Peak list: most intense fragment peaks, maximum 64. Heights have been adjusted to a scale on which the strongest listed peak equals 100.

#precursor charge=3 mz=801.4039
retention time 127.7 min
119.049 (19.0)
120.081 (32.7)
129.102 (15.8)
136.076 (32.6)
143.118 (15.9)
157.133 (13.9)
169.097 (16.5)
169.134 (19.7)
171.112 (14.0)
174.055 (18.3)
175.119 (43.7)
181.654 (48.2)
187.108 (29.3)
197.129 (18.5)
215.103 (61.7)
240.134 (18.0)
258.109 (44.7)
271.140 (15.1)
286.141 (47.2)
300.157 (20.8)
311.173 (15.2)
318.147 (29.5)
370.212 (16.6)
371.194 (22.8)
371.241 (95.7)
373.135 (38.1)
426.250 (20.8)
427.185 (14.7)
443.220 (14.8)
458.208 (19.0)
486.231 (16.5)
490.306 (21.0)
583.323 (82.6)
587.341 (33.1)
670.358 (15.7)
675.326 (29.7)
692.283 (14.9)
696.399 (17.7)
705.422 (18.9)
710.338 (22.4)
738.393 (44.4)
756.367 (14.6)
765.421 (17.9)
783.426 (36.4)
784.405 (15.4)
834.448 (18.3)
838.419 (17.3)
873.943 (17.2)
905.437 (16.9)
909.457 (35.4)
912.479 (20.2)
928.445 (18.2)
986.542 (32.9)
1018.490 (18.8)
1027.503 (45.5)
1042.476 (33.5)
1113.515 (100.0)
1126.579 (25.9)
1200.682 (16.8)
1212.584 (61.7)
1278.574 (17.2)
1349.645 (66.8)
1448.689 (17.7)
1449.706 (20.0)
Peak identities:
175.119 → y1+
710.338 → y6+
928.445 → y8+
1042.476 → y9+
1113.515 → y10+
1212.584 → y11+
1349.645 → y12+
675.326 → y12++
838.419 → y16++
873.943 → y17++
909.457 → y18++
215.103 → b2+
286.141 → b3+
318.147 → y5-H2O++
187.108 → a2+
258.109 → internal DAA
271.140 → internal AAAG
300.157 → internal ADL
371.194 → internal AADL
373.135 → internal DAAD
120.081 → F immonium
Ranking:
1. VDAADLAAAGVVHVANAFGEMFAR - 0.99
Elemental formula: C106H164N30O32S
Monoisotopic mass: 2401.1849 Da
Bonds covered: 12 of 23
Source protein: Possible lipid carrier protein or keto acyl-CoA thiolase (Rv0914c, I6XWJ8)
Protein positions: 43-66
Neutral mass: 2401.190 Da
Stretches of unproven order: V1-D2, A4-L6, A9-V12, A17-F18, G19-A23

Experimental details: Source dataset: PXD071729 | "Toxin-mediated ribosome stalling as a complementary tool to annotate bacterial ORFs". Species of origin: Mycobacterium tuberculosis H37Rv. The digesting enzyme was trypsin. The measurements were made on Orbitrap Eclipse.